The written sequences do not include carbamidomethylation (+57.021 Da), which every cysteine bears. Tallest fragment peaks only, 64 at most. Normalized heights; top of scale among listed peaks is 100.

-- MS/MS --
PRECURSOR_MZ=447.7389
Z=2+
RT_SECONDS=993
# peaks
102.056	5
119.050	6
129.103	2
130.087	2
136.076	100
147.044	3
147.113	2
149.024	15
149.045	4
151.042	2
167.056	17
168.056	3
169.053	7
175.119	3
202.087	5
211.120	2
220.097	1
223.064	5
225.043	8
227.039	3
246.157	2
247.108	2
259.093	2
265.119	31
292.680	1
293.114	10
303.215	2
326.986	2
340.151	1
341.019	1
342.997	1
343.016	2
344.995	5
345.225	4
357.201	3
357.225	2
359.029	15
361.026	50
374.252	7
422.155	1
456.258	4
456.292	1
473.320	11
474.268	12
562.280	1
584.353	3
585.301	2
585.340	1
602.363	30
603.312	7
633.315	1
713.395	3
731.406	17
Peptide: YEEVARK
Probability correct: 99%
Molecular formula: C39H63N11O13
Calculated monoisotopic mass: 893.4607 Da
Intensity explained: 56%
Measured neutral mass: 893.463 Da
Identified fragments: 102.056 imm. E; 129.103 y1-H2O; 130.087 y1-NH3; 136.076 imm. Y; 147.113 y1; 259.093 int(EE); 265.119 a2; 292.680 y5-H2O^2; 293.114 b2; 303.215 y2; 357.201 y6-H2O^2; 357.225 y3-NH3; 374.252 y3; 422.155 b3; 456.258 int(EVAR); 456.292 y4-NH3; 473.320 y4; 584.353 y5-H2O; 585.340 y5-NH3; 602.363 y5; 713.395 y6-H2O; 731.406 y6

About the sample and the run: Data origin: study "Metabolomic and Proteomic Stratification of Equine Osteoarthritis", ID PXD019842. Biological source: Equus caballus. Recorded for this sample: material: synovial fluid; extract: ProteoMiner depleted. Proteins were subjected to digestion with trypsin. Data were collected on Q Exactive.